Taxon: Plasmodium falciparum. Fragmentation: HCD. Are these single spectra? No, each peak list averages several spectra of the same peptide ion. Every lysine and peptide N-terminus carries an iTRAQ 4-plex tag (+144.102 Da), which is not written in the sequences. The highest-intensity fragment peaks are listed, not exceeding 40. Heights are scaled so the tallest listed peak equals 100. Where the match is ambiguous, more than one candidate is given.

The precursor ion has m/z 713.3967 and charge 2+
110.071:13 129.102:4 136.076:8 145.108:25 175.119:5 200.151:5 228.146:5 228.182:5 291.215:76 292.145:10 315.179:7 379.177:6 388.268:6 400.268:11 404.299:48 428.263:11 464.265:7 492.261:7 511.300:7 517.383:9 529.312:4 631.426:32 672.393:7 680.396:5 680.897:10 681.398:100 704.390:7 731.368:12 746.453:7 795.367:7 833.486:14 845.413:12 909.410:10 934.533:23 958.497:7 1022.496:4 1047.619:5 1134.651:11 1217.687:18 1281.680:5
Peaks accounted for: 291.215 [y1], 404.299 [y2], 517.383 [y3], 631.426 [y4], 746.453 [y5], 833.486 [y6], 934.533 [y7], 1047.619 [y8], 1134.651 [y9], 292.145 [b1], 379.177 [b2], 492.261 [b3], 795.367 [b6], 909.410 [b7], 1022.496 [b8], 315.179 [b2-CH4SO], 428.263 [b3-CH4SO], 529.312 [b4-CH4SO], 731.368 [b6-CH4SO], 845.413 [b7-CH4SO], 958.497 [b8-CH4SO], 464.265 [a3], 681.398 [precursor-CH4SO²⁺], 704.390 [precursor-H2O²⁺], 145.108 [tag ion]
Assignment: M[Oxidation]SITSDNILK
ID confidence: confident, 99%
Formula: C55[13C]6H108N14[15N]2O20S
Matched intensity: 80%
Backbone bonds with an ion: 9 of 9
Residues whose order the peaks leave open: none